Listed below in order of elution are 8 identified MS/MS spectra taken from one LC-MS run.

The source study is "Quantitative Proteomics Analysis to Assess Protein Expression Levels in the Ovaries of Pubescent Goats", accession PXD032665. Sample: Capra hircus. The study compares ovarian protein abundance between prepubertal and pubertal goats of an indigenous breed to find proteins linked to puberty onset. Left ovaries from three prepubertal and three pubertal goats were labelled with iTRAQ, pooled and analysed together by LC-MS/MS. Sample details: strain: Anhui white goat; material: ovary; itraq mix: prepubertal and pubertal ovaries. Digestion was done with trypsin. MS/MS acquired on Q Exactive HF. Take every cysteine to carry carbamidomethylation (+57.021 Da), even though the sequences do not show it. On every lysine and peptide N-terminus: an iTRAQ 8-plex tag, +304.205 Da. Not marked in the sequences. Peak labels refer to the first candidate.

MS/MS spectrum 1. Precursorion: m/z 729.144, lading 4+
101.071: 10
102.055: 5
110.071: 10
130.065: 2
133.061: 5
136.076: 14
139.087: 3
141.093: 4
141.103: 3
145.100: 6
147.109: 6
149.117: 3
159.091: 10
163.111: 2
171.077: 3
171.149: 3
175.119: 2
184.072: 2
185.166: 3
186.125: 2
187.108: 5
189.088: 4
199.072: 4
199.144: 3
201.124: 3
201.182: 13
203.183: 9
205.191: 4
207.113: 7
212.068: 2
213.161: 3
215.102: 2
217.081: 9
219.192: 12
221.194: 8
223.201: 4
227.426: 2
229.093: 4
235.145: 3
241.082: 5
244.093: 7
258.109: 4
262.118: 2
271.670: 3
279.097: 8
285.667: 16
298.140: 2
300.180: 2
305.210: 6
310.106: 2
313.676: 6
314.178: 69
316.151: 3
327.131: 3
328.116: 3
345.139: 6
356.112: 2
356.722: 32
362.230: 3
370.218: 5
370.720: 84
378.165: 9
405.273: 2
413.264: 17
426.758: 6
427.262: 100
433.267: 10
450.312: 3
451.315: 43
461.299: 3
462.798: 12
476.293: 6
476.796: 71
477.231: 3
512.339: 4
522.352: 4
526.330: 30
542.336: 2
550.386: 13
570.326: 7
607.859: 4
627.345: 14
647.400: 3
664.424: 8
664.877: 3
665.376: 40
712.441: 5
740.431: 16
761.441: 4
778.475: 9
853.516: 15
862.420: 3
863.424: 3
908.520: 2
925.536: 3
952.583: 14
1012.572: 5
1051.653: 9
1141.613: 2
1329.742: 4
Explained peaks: 451.315 -> y(1) | 550.386 -> y(2) | 664.424 -> y(3) | 778.475 -> y(4) | 925.536 -> y(5) | 1012.572 -> y(6) | 1141.613 -> y(7) | 362.230 -> b(1) | 433.267 -> b(2) | 570.326 -> b(3) | 285.667 -> b(3)++ | 627.345 -> b(4) | 314.178 -> b(4)++ | 740.431 -> b(5) | 370.720 -> b(5)++ | 853.516 -> b(6) | 427.262 -> b(6)++ | 952.583 -> b(7) | 476.796 -> b(7)++ | 1051.653 -> b(8) | 526.330 -> b(8)++ | 607.859 -> b(9)++ | 1329.742 -> b(10) | 665.376 -> b(10)++ | 647.400 -> y(3)-NH3 | 761.441 -> y(4)-NH3 | 908.520 -> y(5)-NH3 | 405.273 -> a(2) | 542.336 -> a(3) | 712.441 -> a(5) | 171.149 -> internal VV-CO | 185.166 -> internal IV-CO | 187.108 -> internal DV-CO | 189.088 -> internal TD-CO | 199.072 -> internal TD-H2O | 199.144 -> internal VV | 201.124 -> internal VT | 213.161 -> internal IV | 215.102 -> internal DV | 217.081 -> internal TD | 229.093 -> internal NN | 244.093 -> internal DQ | 258.109 -> internal QE | 262.118 -> internal FN | 279.097 -> internal YD | 298.140 -> internal DVT-H2O | 316.151 -> internal DVT | 327.131 -> internal TDQ-H2O | 345.139 -> internal TDQ | 378.165 -> internal VYD | 477.231 -> internal VVYD | 101.071 -> imm(Q) | 102.055 -> imm(E) | 110.071 -> imm(H) | 136.076 -> imm(Y) | 305.210 -> cleaved tag
ID: GAHGIIVVYDVTDQESFNNVK, very high
Calculated mass: 2912.5493 Da
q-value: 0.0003
Protein: small monomeric GTPase (RAB1A, A0A452EJN1)

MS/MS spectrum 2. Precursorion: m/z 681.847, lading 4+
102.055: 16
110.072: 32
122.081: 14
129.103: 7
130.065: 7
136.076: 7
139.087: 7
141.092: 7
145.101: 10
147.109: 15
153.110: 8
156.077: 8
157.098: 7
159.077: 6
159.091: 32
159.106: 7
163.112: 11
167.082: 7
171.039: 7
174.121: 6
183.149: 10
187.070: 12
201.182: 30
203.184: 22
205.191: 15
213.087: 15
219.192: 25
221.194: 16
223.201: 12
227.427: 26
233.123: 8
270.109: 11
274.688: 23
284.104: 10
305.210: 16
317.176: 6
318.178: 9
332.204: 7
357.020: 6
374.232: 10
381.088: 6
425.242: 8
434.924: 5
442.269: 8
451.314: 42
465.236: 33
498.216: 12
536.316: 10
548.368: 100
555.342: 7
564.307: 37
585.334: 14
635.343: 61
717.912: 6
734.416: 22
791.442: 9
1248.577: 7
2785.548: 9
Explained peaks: 451.314 -> y(1) | 548.368 -> y(2) | 274.688 -> y(2)++ | 332.204 -> y(3)++ | 465.236 -> b(1) | 564.307 -> b(2) | 635.343 -> b(3) | 734.416 -> b(4) | 791.442 -> b(5) | 1248.577 -> b(10)-H2O | 536.316 -> a(2) | 129.103 -> internal VG-CO | 157.098 -> internal VG | 159.077 -> internal GE-CO | 187.070 -> internal GE | 213.087 -> internal PD | 270.109 -> internal PDG | 498.216 -> internal PDGID | 102.055 -> imm(E) | 159.091 -> imm(W) | 305.210 -> cleaved tag
ID: CVAVGESDGSIWNPDGIDPK, high
Calculated mass: 2723.3686 Da
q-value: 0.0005

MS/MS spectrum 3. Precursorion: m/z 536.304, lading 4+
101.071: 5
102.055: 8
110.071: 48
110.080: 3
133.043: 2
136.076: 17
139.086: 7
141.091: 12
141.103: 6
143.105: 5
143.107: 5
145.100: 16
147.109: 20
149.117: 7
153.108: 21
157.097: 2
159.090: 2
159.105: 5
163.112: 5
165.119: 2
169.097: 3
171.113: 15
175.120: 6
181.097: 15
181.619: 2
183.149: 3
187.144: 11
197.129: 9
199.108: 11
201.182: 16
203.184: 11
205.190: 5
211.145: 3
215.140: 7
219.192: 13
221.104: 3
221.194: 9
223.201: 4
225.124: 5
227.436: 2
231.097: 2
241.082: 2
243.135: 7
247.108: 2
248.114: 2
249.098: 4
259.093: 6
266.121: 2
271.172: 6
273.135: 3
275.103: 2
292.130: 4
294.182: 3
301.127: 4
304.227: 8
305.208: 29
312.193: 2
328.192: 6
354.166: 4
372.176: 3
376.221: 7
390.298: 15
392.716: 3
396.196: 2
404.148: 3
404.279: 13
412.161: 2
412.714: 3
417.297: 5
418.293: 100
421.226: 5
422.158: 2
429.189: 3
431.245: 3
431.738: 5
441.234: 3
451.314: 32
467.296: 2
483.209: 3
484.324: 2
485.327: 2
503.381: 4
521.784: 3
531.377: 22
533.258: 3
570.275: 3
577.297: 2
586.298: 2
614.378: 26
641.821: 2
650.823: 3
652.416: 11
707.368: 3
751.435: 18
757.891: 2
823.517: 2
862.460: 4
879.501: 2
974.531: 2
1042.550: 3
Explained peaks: 451.314 -> y(1) | 614.378 -> y(2) | 751.435 -> y(3) | 376.221 -> y(3)++ | 879.501 -> y(4) | 1042.550 -> y(5) | 521.784 -> y(5)++ | 586.298 -> y(6)++ | 650.823 -> y(7)++ | 707.368 -> y(8)++ | 757.891 -> y(9)++ | 418.293 -> b(1) | 531.377 -> b(2) | 862.460 -> y(4)-NH3 | 431.738 -> y(4)-NH3++ | 577.297 -> y(6)-H2O++ | 641.821 -> y(7)-H2O++ | 390.298 -> a(1) | 503.381 -> a(2) | 171.113 -> internal PT-CO | 181.097 -> internal PT-H2O | 187.144 -> internal TL-CO | 197.129 -> internal TL-H2O | 199.108 -> internal PT | 215.140 -> internal TL | 231.097 -> internal EE-CO | 241.082 -> internal EE-H2O | 259.093 -> internal EE | 266.121 -> internal QH | 273.135 -> internal HY-CO | 301.127 -> internal HY | 354.166 -> internal LEE-H2O | 372.176 -> internal LEE | 441.234 -> internal PTLE | 570.275 -> internal PTLEE | 101.071 -> imm(Q) | 102.055 -> imm(E) | 110.071 -> imm(H) | 136.076 -> imm(Y) | 305.208 -> cleaved tag
ID: IIPTLEEYQHYK, very high
Calculated mass: 2141.1982 Da
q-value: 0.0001
Protein: Heterogeneous nuclear ribonucleoprotein K (HNRNPK, A0A452EN49)

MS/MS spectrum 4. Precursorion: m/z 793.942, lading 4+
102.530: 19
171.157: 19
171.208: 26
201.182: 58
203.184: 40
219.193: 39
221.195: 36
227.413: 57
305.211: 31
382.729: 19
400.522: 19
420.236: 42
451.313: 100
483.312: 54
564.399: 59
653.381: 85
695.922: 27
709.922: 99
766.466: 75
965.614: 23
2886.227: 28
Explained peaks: 451.313 -> y(1) | 564.399 -> y(2) | 420.236 -> b(1) | 965.614 -> b(3) | 483.312 -> b(3)++ | 653.381 -> b(6)++ | 709.922 -> b(7)++ | 766.466 -> b(8)++ | 305.211 -> cleaved tag
ID: DLKPENLLFTDENDNLEIK, high
Calculated mass: 3171.7431 Da
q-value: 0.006
Protein: Ribosomal protein S6 kinase (RPS6KA5, A0A452EZT2)

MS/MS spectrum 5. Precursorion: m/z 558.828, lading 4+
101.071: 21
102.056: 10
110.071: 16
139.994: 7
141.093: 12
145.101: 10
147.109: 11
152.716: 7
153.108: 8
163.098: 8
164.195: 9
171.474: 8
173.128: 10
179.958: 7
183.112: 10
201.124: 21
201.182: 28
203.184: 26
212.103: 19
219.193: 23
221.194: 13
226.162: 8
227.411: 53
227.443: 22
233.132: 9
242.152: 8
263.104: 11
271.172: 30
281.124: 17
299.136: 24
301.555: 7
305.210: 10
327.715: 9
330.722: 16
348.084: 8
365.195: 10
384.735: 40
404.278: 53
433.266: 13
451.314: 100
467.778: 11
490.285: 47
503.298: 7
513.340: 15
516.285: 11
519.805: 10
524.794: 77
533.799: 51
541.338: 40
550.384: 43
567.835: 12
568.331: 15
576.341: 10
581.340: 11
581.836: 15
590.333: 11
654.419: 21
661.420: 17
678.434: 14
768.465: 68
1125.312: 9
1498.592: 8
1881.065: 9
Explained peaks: 451.314 -> y(1) | 226.162 -> y(1)++ | 550.384 -> y(2) | 678.434 -> y(3) | 404.278 -> b(1) | 541.338 -> b(2) | 271.172 -> b(2)++ | 654.419 -> b(3) | 327.715 -> b(3)++ | 768.465 -> b(4) | 384.735 -> b(4)++ | 433.266 -> b(5)++ | 490.285 -> b(6)++ | 533.799 -> b(7)++ | 590.333 -> b(8)++ | 661.420 -> y(3)-NH3 | 524.794 -> b(7)-H2O++ | 581.340 -> b(8)-H2O++ | 581.836 -> b(8)-NH3++ | 513.340 -> a(2) | 173.128 -> internal SL-CO | 183.112 -> internal SL-H2O | 201.124 -> internal SL | 212.103 -> internal NP | 263.104 -> internal FD | 281.124 -> internal PNS-H2O | 299.136 -> internal PNS | 101.071 -> imm(Q) | 110.071 -> imm(H) | 305.210 -> cleaved tag
ID: VHINPNSLFDIQVK, very high
Calculated mass: 2231.2888 Da
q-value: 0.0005
Protein: Alpha-1,4 glucan phosphorylase (PYGM, A0A452E823)

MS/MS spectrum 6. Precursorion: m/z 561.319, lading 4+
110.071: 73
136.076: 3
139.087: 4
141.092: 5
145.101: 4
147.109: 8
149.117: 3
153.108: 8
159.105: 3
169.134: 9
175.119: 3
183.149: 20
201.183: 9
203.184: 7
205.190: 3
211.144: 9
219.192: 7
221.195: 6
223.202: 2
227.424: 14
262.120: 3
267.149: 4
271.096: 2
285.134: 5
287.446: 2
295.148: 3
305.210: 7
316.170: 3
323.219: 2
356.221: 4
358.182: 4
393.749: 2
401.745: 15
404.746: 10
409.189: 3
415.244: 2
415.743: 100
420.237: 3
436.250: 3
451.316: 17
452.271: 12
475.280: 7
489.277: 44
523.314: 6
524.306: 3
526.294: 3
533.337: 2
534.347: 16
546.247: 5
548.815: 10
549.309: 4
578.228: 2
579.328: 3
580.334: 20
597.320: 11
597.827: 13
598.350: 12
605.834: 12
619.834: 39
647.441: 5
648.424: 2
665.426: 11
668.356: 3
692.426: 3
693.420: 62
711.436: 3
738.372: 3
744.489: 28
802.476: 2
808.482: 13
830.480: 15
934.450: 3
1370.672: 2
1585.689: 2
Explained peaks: 451.316 -> y(1) | 598.350 -> y(2) | 711.436 -> y(3) | 356.221 -> y(3)++ | 808.482 -> y(4) | 404.746 -> y(4)++ | 523.314 -> b(2) | 580.334 -> b(3) | 693.420 -> b(4) | 830.480 -> b(5) | 415.743 -> b(5)++ | 489.277 -> b(6)++ | 619.834 -> b(8)++ | 668.356 -> b(9)++ | 744.489 -> y(4)-CH4SO | 665.426 -> a(4) | 183.149 -> internal PL-CO | 211.144 -> internal PL | 285.134 -> internal HF | 546.247 -> internal HFFN | 110.071 -> imm(H) | 305.210 -> cleaved tag
ID: FAGLHFFNPVPLM(+15.99)K, very high
Calculated mass: 2241.2594 Da
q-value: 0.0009

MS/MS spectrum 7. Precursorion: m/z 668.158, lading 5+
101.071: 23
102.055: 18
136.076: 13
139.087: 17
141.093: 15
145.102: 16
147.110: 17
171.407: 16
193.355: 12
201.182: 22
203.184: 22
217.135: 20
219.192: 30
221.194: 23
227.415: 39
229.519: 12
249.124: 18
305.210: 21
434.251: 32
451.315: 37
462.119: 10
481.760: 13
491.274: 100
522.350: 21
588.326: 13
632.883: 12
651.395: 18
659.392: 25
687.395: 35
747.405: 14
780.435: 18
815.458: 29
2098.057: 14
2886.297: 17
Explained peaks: 451.315 -> y(1) | 522.350 -> y(2) | 651.395 -> y(3) | 780.435 -> y(4) | 434.251 -> b(1) | 491.274 -> b(2) | 588.326 -> b(3) | 687.395 -> b(4) | 815.458 -> b(5) | 101.071 -> imm(Q) | 102.055 -> imm(E) | 305.210 -> cleaved tag
ID: EGPVQFEEDPFGLDKFLEEAK, high
Calculated mass: 3335.7694 Da
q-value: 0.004

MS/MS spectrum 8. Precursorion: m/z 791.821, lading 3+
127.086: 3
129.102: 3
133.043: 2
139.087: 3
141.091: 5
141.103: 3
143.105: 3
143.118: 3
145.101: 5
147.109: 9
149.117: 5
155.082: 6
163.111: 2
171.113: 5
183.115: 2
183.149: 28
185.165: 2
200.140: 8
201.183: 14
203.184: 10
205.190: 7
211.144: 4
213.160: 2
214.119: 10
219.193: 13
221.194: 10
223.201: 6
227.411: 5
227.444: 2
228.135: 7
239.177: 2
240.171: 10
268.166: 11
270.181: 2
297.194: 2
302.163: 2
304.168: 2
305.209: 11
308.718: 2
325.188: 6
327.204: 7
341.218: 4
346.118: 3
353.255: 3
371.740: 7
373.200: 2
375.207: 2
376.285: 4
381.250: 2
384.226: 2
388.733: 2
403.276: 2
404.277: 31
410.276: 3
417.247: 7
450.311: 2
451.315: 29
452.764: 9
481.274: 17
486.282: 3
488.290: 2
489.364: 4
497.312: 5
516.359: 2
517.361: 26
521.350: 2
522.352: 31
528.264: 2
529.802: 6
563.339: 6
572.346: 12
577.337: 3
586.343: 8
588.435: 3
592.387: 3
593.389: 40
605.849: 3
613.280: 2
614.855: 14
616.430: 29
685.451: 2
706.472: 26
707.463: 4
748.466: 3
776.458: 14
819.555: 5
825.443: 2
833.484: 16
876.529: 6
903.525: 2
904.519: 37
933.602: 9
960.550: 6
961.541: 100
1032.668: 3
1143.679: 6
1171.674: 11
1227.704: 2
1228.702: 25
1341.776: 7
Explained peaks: 451.315 -> y(1) | 522.352 -> y(2) | 593.389 -> y(3) | 297.194 -> y(3)++ | 706.472 -> y(4) | 819.555 -> y(5) | 933.602 -> y(6) | 1032.668 -> y(7) | 404.277 -> b(1) | 517.361 -> b(2) | 616.430 -> b(3) | 776.458 -> b(4) | 833.484 -> b(5) | 904.519 -> b(6) | 961.541 -> b(7) | 1171.674 -> b(9) | 1228.702 -> b(10) | 1341.776 -> b(11) | 376.285 -> a(1) | 489.364 -> a(2) | 588.435 -> a(3) | 748.466 -> a(4) | 1143.679 -> a(9) | 127.086 -> internal GP-CO | 143.118 -> internal IG-CO | 155.082 -> internal GP | 171.113 -> internal IG | 183.149 -> internal PI-CO | 185.165 -> internal LV-CO | 200.140 -> internal NL-CO | 211.144 -> internal PI | 213.160 -> internal LV | 214.119 -> internal VN | 228.135 -> internal NL | 268.166 -> internal GPI | 270.181 -> internal GLV | 325.188 -> internal GPIG | 341.218 -> internal NLL | 346.118 -> internal CGAG | 381.250 -> internal PIGL | 133.043 -> imm(C(cam)) | 305.209 -> cleaved tag
ID: VLVCGAGPIGLVNLLAAK, very high
Calculated mass: 2372.4439 Da
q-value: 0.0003